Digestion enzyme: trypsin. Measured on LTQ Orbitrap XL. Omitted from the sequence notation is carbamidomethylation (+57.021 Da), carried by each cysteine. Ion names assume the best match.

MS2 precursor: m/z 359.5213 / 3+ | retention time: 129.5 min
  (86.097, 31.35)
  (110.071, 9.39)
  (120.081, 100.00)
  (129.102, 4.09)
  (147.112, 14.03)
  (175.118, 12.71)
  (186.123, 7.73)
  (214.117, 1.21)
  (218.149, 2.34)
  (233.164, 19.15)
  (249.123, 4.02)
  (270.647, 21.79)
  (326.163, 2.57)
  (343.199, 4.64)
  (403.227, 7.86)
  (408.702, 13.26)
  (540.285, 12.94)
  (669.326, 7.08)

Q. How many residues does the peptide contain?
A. The peptide is 8 residues long.

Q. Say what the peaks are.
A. 175.12 = y1, 403.23 = y3, 540.29 = y4, 270.65 = y4^2, 669.33 = y5, 408.70 = y6^2, 326.16 = y5-H2O^2, 233.16 = a2, 86.10 = immonium L/I, 110.07 = immonium H, 120.08 = immonium F

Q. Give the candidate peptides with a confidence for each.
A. FLFEHLDR
Reliability: confident, 99%

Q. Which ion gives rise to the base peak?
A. The peak at m/z 120.081 is immonium F: the immonium ion of phenylalanine.

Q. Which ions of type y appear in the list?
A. y1, y3, y4, y5 and y6.

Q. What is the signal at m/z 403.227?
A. The peak at m/z 403.227 belongs to y3, i.e. the last 3 residues (LDR), charge 1+.